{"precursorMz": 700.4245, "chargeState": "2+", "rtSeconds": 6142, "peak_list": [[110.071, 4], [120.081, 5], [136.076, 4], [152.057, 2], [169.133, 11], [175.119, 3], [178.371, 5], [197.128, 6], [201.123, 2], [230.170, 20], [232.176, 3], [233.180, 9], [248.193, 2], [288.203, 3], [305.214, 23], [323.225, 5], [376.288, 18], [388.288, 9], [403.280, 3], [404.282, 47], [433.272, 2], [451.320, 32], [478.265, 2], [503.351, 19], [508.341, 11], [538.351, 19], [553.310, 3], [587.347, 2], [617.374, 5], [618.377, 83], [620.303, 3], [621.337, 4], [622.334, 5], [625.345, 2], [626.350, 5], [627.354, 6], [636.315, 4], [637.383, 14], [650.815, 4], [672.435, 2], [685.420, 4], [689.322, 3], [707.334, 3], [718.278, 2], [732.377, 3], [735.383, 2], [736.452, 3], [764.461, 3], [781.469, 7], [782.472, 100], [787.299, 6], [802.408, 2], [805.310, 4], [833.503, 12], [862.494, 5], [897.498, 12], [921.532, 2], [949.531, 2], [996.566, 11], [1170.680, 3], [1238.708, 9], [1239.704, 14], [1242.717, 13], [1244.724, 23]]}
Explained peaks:
| m/z | ion |
|---|---|
| 120.081 | Imm-F |
| 305.214 | cleaved tag |
| 376.288 | a1 |
| 404.282 | b1 |
| 451.320 | y1 |
| 503.351 | b2 |
| 538.351 | y2 |
| 618.377 | b3 |
| 685.420 | y3 |
| 764.461 | y4-H2O |
| 782.472 | y4 |
| 862.494 | b5 |
| 897.498 | y5 |
| 921.532 | a6 |
| 949.531 | b6 |
| 996.566 | y6 |
ID: [TMTpro]-VVDPFSK[TMTpro] (prob. 99%)
Monoisotopic mass: 1398.8368 Da; Bonds covered: 6 of 6; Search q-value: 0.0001; Neutral mass: 1398.834 Da; Residues whose order the peaks leave open: none

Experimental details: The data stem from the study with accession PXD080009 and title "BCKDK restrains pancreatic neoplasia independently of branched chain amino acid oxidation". The sample material stems from Mus musculus. Recorded for this sample: material: pancreas tissue; extract: phosphopeptide enrichment (Fe-NTA). Proteolysis: trypsin. Fragmentation was carried out by HCD, with Orbitrap Fusion Lumos as the instrument.